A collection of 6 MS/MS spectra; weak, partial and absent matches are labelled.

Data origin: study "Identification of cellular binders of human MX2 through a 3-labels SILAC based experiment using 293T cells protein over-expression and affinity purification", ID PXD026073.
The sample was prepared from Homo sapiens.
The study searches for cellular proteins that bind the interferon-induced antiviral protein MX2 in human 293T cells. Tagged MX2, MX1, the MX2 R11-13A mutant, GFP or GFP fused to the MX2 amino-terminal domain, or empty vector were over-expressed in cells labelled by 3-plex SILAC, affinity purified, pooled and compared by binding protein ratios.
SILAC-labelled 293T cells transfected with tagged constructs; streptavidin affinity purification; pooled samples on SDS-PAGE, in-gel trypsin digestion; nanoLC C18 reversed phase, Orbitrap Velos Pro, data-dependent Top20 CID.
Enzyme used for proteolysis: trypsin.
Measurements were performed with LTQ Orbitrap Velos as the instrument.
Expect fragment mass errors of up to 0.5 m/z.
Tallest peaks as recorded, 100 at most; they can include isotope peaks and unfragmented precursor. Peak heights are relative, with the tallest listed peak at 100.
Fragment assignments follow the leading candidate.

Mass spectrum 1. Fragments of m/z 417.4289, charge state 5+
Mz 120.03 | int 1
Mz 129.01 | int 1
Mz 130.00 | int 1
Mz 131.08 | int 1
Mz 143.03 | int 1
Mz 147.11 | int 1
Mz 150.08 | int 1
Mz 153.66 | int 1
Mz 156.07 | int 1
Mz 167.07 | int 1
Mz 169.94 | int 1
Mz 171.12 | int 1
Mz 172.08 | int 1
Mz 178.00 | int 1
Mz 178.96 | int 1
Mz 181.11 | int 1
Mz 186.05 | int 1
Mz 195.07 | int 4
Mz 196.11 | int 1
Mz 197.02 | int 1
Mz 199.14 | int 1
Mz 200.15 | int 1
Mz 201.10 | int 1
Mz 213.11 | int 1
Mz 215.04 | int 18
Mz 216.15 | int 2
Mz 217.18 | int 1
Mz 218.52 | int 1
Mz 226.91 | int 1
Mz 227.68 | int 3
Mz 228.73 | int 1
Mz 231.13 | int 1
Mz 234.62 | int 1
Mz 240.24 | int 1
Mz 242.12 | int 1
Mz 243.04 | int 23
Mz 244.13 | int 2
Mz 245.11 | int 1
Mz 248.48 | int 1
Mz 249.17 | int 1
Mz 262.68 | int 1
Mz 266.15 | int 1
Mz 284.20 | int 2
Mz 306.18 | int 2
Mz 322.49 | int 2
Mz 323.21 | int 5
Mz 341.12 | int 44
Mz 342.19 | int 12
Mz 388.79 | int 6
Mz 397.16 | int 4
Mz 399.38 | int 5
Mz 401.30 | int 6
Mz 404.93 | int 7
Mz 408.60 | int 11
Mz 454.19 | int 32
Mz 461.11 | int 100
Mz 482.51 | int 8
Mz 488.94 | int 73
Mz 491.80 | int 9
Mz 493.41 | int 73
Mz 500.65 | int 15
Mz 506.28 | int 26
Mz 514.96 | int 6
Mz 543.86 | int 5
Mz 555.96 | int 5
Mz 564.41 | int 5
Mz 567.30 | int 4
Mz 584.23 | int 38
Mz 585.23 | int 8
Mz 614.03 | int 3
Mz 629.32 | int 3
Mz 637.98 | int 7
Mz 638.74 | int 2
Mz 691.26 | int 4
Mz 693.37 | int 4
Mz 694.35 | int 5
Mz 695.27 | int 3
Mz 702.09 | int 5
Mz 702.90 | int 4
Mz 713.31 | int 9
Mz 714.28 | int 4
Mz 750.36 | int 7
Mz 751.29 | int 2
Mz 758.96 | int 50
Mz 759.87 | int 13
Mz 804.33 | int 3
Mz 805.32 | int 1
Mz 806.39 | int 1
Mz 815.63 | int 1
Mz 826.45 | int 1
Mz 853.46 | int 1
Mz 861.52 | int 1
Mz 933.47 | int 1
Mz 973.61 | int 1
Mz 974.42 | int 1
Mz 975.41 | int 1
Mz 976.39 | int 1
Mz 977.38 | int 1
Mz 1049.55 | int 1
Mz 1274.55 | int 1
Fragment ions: y3 at 341.12; y4 at 454.19; y4 2+ at 227.68; y5 at 567.30; y9 2+ at 491.80; y10 2+ at 555.96; y11 2+ at 629.32; y14 3+ at 514.96; b2 at 243.04; b12 2+ at 702.09; b13 2+ at 758.96; b13 3+ at 506.28; y3-H2O at 323.21; b6-NH3 at 694.35; a2 at 215.04; b13-NH3 3+ or b13-H2O 3+ at 500.65
Proposed peptides: {"IELK[Carbamidomethyl]GIDFKEDGNILGHK": "unlikely", "IELKGID[Carbamidomethyl]FKEDGNILGHK": "unlikely", "IELKGIDFK[Carbamidomethyl]EDGNILGHK": "unlikely", "[Carbamidomethyl]-IELKGIDFKEDGNILGHK": "unlikely"}
The peaks do not settle the modification site.

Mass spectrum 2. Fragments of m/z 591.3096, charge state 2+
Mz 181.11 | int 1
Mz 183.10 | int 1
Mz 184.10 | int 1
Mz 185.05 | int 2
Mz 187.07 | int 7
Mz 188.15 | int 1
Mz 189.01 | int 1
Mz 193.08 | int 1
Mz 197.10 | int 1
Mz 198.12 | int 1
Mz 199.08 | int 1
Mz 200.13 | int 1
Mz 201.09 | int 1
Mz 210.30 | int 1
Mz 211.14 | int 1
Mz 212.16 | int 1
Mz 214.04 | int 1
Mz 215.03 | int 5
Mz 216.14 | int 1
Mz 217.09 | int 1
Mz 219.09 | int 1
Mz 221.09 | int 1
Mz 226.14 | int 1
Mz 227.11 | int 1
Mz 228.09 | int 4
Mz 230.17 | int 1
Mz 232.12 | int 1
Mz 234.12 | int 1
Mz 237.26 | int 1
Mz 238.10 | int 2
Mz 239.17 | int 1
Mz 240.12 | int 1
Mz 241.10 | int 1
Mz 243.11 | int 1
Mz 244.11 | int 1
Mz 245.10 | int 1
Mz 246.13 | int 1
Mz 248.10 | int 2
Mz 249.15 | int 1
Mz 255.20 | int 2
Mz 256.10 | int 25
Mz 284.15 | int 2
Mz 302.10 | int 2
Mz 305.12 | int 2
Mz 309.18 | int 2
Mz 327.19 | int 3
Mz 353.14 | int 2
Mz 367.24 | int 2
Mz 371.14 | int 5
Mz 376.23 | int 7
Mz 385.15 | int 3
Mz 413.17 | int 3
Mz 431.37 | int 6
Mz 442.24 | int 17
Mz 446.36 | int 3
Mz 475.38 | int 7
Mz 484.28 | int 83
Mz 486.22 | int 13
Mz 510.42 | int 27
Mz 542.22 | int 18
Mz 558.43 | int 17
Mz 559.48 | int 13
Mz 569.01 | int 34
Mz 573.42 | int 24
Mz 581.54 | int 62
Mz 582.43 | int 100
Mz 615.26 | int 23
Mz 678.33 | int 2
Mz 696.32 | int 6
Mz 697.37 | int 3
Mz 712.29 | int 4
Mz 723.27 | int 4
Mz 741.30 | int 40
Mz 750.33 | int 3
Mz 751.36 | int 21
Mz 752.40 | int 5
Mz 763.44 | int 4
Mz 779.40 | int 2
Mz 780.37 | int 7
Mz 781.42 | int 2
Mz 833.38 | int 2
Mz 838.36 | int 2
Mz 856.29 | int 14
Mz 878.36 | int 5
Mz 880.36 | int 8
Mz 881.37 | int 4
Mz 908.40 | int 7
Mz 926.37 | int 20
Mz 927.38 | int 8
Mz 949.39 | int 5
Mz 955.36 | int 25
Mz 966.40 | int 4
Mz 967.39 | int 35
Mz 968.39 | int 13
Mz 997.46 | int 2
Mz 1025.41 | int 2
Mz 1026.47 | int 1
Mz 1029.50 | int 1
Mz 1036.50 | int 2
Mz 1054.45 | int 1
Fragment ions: y2 at 256.10; y3 at 385.15; y4 at 486.22; y5 at 615.26; y6 at 751.36; y6 2+ at 376.23; y7 at 880.36; y8 at 967.39; y8 2+ at 484.28; b2 at 215.03; b6 at 696.32; b8 at 926.37; y8-H2O at 949.39; b3-H2O at 284.15; b4-H2O at 413.17; b6-H2O at 678.33; b7-NH3 at 780.37; b8-H2O at 908.40; a2 at 187.07; parent-H2O 2+ at 582.43; b6 isotope at 697.37; y6 isotope at 752.40; b7-NH3 isotope at 781.42; y7 isotope at 881.37; b8 isotope at 927.38; y8 isotope at 968.39
Proposed peptides: {"TLSEK[Label:13C(6)15N(2)]ETEAR[Label:13C(6)15N(4)]": "confident"}
Error: -0.7 ppm
Bond coverage: 7 of 9

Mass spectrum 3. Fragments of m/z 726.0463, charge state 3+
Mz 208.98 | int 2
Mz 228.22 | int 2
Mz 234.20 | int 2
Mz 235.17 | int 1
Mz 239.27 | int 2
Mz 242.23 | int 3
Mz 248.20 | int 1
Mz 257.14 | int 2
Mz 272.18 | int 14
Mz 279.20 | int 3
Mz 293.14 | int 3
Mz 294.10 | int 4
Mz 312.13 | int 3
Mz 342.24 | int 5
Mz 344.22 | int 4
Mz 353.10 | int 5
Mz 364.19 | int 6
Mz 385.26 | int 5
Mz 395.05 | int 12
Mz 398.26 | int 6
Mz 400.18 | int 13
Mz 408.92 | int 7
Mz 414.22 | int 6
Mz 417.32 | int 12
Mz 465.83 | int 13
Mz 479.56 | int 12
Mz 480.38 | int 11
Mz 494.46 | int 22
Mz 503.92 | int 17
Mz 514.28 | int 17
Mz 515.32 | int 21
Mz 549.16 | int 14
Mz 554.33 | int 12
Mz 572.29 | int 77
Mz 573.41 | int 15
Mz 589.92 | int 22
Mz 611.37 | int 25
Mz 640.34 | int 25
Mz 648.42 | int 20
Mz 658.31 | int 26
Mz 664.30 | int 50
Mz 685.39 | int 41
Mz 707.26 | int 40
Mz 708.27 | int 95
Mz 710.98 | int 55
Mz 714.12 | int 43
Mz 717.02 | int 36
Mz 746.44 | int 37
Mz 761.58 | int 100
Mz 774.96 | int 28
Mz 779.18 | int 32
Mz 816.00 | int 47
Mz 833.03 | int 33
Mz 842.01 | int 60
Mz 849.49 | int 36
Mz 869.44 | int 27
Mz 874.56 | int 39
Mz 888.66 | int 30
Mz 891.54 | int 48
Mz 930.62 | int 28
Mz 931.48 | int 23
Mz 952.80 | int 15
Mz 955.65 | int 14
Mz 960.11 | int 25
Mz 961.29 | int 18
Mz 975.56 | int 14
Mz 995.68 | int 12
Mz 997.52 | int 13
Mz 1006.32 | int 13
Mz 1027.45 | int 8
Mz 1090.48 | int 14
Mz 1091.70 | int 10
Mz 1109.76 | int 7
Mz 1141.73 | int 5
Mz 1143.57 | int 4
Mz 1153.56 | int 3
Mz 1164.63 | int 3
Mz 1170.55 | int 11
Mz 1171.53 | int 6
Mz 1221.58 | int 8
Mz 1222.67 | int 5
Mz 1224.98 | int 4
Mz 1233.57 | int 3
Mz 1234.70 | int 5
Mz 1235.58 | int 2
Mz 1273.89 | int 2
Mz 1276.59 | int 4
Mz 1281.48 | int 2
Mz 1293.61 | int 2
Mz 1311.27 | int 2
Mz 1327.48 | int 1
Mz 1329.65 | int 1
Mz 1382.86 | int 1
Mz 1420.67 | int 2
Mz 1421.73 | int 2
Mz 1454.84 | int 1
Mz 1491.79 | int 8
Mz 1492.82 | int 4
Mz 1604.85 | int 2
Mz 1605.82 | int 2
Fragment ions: y2 at 272.18; y3 at 400.18; y4 at 515.32; y5 at 572.29; y6 at 685.39; y8 2+ at 414.22; y9 at 955.65; y13 2+ at 708.27; b2 at 257.14; b4 at 549.16; b5 at 648.42; b6 at 761.58; b7 at 874.56; b10 at 1221.58; b10 2+ at 611.37; b12 at 1420.67; b12 2+ at 710.98; b13 at 1491.79; b13 2+ at 746.44; b14 at 1604.85; y5-H2O at 554.33; y5 isotope at 573.41; b10 isotope at 1222.67; b12 isotope at 1421.73; b13 isotope at 1492.82; b14 isotope at 1605.82
Proposed peptides: {"[Delta:H(2)C(2)]-ETYEVLLSFIQAALGDQPR": "probable"}
Error: -1.9 ppm
Bond coverage: 13 of 18

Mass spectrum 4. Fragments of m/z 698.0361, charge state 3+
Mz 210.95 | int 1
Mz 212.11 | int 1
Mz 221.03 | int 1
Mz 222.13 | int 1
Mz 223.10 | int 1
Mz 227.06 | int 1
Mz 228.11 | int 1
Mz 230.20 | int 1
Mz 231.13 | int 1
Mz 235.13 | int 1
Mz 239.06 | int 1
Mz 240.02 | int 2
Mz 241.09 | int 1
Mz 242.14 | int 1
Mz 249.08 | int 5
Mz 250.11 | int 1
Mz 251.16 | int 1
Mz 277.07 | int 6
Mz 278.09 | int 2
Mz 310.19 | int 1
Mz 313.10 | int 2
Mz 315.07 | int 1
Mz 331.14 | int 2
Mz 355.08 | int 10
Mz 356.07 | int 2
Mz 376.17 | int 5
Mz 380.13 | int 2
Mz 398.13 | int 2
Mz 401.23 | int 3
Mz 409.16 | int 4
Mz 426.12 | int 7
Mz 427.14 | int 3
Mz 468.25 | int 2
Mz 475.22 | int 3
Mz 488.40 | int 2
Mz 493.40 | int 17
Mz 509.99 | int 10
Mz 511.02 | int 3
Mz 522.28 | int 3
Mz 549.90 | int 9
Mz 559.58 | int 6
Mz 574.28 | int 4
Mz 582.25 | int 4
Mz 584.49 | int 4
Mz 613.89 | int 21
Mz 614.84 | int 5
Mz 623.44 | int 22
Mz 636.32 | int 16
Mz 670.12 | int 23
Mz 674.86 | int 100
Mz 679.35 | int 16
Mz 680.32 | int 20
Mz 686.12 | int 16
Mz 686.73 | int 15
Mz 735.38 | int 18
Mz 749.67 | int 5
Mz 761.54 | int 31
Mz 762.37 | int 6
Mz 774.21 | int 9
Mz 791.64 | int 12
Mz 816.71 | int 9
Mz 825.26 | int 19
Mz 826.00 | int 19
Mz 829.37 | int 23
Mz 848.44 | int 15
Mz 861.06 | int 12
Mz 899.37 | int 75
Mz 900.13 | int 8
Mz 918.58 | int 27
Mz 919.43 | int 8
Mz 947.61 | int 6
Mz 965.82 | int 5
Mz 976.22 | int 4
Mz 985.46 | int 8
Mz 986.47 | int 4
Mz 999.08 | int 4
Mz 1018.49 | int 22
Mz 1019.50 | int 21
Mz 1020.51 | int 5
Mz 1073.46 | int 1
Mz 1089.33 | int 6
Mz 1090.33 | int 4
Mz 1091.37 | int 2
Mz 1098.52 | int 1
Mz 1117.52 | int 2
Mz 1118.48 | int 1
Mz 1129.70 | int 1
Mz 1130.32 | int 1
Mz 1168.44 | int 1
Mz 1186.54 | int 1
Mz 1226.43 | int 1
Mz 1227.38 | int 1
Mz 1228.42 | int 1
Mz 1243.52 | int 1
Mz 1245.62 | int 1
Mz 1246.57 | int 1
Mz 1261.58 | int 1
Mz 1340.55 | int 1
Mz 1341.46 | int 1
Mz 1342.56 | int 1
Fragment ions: y3 at 409.16; y4 at 522.28; y5 at 636.32; y6 at 735.38; y7 at 848.44; y8 at 985.46; y8 2+ at 493.40; y9 2+ at 549.90; y10 2+ at 623.44; y12 2+ at 761.54; y13 2+ at 825.26; y14 2+ at 861.06; y15 2+ at 918.58; b11 2+ at 679.35; b3-NH3 at 355.08; b4-NH3 at 426.12; b7-H2O at 829.37; b10-H2O 2+ at 613.89; b16-H2O 2+ at 947.61; b3-NH3 isotope at 356.07; b4-NH3 isotope at 427.14; y8 isotope at 986.47
Proposed peptides: {"QQDAQEFFLHLVNLVER[Label:13C(6)]": "confident"}
Error: +1.0 ppm
Bond coverage: 12 of 16

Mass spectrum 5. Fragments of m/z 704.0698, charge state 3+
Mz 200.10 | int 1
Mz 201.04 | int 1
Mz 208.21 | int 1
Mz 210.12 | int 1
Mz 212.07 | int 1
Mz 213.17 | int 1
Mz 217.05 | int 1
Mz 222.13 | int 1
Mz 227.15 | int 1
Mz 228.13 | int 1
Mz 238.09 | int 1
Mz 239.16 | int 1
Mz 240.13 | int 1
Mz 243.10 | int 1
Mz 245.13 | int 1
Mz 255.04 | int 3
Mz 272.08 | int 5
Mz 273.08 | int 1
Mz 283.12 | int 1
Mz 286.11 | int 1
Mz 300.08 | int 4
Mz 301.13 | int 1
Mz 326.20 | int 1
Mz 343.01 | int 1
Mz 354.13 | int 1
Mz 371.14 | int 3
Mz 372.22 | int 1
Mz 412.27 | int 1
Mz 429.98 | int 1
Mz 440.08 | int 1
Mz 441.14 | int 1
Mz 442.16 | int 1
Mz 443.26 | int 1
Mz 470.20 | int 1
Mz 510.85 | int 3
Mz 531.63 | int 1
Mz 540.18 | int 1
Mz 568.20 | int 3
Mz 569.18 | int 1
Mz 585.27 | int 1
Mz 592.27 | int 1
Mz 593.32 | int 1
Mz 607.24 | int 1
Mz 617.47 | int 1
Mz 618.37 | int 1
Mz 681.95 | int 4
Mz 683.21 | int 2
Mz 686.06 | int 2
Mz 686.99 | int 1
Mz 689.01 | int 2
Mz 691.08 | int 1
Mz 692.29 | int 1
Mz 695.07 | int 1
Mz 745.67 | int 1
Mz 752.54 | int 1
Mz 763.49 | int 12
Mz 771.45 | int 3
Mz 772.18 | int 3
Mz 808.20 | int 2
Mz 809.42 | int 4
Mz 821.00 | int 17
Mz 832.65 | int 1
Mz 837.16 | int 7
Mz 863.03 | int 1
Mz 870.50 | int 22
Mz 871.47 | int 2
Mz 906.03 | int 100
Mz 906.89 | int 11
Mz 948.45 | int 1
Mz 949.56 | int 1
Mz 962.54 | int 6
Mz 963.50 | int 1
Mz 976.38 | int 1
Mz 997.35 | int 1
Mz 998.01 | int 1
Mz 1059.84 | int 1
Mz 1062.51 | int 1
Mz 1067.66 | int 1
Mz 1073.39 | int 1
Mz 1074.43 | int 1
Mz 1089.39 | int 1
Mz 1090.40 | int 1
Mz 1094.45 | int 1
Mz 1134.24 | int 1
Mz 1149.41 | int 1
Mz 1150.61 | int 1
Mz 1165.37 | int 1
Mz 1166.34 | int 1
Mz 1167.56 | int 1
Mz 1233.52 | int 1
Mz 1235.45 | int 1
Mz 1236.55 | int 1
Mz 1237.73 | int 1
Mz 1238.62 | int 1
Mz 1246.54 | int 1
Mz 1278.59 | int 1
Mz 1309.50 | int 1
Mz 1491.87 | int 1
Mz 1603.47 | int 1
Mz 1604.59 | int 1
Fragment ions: y9 2+ at 510.85; y12 2+ at 681.95; y13 2+ at 763.49; y14 2+ at 821.00; y15 2+ at 870.50; y16 2+ at 906.03; y17 2+ at 962.54; b2 at 300.08; b3 at 371.14; a2 at 272.08; b3 isotope at 372.22
Proposed peptides: {"WLAVDYENVR[Label:13C(6)]PDIVLLGK[Label:2H(4)]": "probable"}
Error: +0.4 ppm
Bond coverage: 7 of 17

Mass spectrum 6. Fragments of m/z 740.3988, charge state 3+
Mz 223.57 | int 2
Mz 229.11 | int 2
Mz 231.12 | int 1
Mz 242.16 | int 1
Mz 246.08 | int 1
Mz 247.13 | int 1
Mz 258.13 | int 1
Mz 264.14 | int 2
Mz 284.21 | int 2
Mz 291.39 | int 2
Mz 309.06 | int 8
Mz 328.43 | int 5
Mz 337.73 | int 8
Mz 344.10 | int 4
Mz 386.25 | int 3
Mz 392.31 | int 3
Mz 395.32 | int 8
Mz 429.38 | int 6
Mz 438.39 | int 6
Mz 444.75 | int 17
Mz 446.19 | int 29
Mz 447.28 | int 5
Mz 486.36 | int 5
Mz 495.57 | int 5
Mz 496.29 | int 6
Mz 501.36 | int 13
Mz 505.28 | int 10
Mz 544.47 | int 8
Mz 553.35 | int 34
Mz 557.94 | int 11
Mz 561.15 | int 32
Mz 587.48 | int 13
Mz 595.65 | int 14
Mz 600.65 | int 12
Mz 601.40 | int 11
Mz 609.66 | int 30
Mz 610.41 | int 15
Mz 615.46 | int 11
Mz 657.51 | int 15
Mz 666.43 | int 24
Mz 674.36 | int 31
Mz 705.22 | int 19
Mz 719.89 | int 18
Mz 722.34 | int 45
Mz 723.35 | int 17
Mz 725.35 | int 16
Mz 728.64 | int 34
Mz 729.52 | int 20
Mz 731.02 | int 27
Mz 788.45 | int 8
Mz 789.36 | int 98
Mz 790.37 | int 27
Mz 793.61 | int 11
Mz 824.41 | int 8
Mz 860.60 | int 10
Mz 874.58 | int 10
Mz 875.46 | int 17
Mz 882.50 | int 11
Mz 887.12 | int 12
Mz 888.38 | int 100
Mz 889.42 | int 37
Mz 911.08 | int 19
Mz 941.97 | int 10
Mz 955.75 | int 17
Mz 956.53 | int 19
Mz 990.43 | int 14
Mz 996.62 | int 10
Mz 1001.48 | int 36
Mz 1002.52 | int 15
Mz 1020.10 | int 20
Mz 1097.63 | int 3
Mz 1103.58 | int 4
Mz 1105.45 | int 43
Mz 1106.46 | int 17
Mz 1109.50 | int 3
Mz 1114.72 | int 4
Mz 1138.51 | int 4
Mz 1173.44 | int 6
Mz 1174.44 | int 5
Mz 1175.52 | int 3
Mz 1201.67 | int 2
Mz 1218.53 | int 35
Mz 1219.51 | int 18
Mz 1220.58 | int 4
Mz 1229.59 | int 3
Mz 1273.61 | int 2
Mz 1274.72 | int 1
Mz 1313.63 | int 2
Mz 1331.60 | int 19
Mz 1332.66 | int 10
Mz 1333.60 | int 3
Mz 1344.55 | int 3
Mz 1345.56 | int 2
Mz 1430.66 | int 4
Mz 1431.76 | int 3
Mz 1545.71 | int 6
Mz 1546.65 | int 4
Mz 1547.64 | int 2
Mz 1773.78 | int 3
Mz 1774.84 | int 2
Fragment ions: y2 at 309.06; y3 at 446.19; y4 at 561.15; y5 at 674.36; y5 2+ at 337.73; y6 at 789.36; y6 2+ at 395.32; y7 at 888.38; y7 2+ at 444.75; y8 at 1001.48; y8 2+ at 501.36; y9 at 1114.72; y9 2+ at 557.94; y10 at 1229.59; y10 2+ at 615.46; y11 at 1344.55; b2 at 264.14; b4 at 505.28; b7 at 875.46; b7 2+ at 438.39; b8 at 990.43; b9 at 1105.45; b9 2+ at 553.35; b10 at 1218.53; b10 2+ at 609.66; b11 at 1331.60; b11 2+ at 666.43; b12 at 1430.66; b13 at 1545.71; b15 at 1773.78; b16 2+ at 955.75; b17 2+ at 1020.10; y9-NH3 at 1097.63; b11-H2O 2+ at 657.51; y3 isotope at 447.28; y6 isotope at 790.37; y7 isotope at 889.42; y8 isotope at 1002.52; b9 isotope at 1106.46; b10 isotope at 1219.51; b11 isotope at 1332.66; y11 isotope at 1345.56; b12 isotope at 1431.76; b13 isotope at 1546.65; b15 isotope at 1774.84
Proposed peptides: {"TR[Label:13C(6)]LQQELDDLLVDLDHQR[Label:13C(6)]": "confident"}
Error: +0.0 ppm
Bond coverage: 13 of 17